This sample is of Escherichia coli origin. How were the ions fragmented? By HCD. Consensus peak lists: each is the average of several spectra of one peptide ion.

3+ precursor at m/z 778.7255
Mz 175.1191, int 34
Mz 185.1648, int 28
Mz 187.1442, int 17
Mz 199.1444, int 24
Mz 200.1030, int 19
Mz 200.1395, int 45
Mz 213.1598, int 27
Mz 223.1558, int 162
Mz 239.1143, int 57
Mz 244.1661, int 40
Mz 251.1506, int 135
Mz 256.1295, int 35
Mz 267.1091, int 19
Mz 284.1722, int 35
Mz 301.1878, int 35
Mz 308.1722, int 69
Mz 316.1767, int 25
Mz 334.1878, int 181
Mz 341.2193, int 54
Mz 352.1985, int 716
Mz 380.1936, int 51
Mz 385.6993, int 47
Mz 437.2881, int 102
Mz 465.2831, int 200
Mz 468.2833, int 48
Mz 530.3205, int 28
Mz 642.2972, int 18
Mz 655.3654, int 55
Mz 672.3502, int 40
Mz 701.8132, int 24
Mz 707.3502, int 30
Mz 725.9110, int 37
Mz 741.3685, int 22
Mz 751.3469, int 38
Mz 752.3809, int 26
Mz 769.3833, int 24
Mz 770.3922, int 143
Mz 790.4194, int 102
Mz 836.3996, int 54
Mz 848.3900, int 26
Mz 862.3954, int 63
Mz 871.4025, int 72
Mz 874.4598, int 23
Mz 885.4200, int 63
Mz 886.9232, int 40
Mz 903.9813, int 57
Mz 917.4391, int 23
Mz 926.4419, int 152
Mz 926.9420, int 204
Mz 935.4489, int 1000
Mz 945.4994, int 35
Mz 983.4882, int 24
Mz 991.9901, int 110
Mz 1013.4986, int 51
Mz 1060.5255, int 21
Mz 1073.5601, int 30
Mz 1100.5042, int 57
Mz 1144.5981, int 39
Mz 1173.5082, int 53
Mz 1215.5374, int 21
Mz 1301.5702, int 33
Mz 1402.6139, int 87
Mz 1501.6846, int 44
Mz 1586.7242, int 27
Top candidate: ITHIPTGIVTQC(cam)QN(deam)DRSQHK
Confidence in the match: 0.99
Runners-up: none found
Mods: carbamidomethylation on C12 and deamidation on N14 | Intensity explained: 76% | Protein's organism: Escherichia coli
Fragment matches:
284.1722 → y2
655.3654 → y5
770.3922 → y6
385.6993 → y6²⁺
885.4200 → y7
1173.5082 → y9
1301.5702 → y10
1402.6139 → y11
701.8132 → y11²⁺
1501.6846 → y12
751.3469 → y12²⁺
836.3996 → y14²⁺
886.9232 → y15²⁺
935.4489 → y16²⁺
991.9901 → y17²⁺
1060.5255 → y18²⁺
707.3502 → y18³⁺
352.1985 → b3
465.2831 → b4
752.3809 → y6-H2O
926.4419 → y16-H2O²⁺
926.9420 → y16-NH3²⁺
334.1878 → b3-H2O
187.1442 → a2
437.2881 → a4
185.1648 → internal-IV-CO
213.1598 → internal-IV
223.1558 → internal-HI-CO
239.1143 → internal-TH
251.1506 → internal-HI
256.1295 → internal-PTG
468.2833 → internal-PTGIV